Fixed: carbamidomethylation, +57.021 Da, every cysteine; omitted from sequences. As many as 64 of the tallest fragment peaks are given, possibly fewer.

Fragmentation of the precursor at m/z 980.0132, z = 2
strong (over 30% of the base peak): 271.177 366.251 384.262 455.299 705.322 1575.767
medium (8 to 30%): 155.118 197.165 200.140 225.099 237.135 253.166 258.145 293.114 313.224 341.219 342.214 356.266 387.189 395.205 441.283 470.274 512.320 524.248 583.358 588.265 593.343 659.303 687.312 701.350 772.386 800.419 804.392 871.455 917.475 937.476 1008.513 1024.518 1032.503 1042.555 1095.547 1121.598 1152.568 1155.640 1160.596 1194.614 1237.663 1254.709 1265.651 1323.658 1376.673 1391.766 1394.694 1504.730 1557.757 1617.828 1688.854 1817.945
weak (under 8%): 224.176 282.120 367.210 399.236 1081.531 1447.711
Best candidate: AAKIAGASEKDIVHSGLEY
Probability correct: 99%
Not ruled out: none
Chemical formula: C86H139N23O29 | Monoisotopic mass: 1958.0109 Da | Share of listed intensity explained: 63% | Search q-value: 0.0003 | Residues the ladder does not order: A1-K3, S8-E9, S15-Y19
Fragment matches: 384.262 -> b4; 705.322 -> y6; 366.251 -> b4-18; 271.177 -> b3; 1575.767 -> y15; 455.299 -> b5; 1504.730 -> y14; 200.140 -> int. AK; 225.099 -> int. HS; 804.392 -> y7; 1376.673 -> y12; 687.312 -> y6-18; 293.114 -> y2-18; 1254.709 -> b13; 395.205 -> int. HSGL; 356.266 -> a4; 1391.766 -> b14; 1042.555 -> b11; 1688.854 -> y16; 1155.640 -> b12; 583.358 -> b7; 917.475 -> y8; 387.189 -> int. SGLE; 1160.596 -> y10; 258.145 -> int. EK; 1032.503 -> y9; 237.135 -> int. VH; 512.320 -> b6; 1557.757 -> y15-18; 253.166 -> b3-18; 313.224 -> int. AKI; 1447.711 -> y13; 282.120 -> int. HSG

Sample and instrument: Sampled organism(s): Caenorhabditis elegans. Meiotic nuclei isolated from young adults; anti-HA immunoprecipitation of SYP-4::HA, SDS-PAGE, in-gel trypsin or chymotrypsin digestion; nanoLC C18 (HSS T3) coupled to Orbitrap Fusion Lumos, positive mode, data-dependent MS/MS; Mascot search with phospho (STY). Sample conditions: strain: syp-4::ha(ie29); gfp::cosa-1(meIs8); genotype: HA-tagged SYP-4, GFP-tagged COSA-1; material: meiotic nuclei from germline; time: young adult (48 hours after L1); medium: peptone-enriched nematode growth medium with E. coli OP50; treatment: bait: anti-HA antibody (SYP-4::HA); extract: anti-HA immunoprecipitation, in-gel digestion. Peptides were produced with chymotrypsin as the protease.